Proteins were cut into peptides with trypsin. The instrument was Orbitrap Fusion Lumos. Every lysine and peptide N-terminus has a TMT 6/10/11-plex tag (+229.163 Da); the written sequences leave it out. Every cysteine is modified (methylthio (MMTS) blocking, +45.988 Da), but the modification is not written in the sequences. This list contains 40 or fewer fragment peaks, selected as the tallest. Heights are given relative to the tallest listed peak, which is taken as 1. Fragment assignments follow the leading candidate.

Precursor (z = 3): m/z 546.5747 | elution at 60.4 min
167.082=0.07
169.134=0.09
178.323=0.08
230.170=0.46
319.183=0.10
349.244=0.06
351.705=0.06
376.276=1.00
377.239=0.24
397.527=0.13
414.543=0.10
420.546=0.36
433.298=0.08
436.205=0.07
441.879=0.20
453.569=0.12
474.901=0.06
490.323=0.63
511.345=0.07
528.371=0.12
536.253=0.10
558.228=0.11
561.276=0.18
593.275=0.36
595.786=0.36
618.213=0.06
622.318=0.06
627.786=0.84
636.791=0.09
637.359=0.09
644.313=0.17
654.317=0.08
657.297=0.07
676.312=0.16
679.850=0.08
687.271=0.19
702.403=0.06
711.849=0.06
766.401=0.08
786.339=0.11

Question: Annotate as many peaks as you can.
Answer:
* 377.239 = b1
* 490.323 = b2
* 637.359 = b3
* 766.401 = b4
* 536.253 = b6^2
* 593.275 = b7^2
* 702.403 = b4-64
* 627.786 = b8-98^2
* 676.312 = b9-98^2
* 349.244 = a1
* 230.170 = intact tag

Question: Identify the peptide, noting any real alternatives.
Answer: {"FLM(ox)ECRNS(ph)PVA": "near certain"}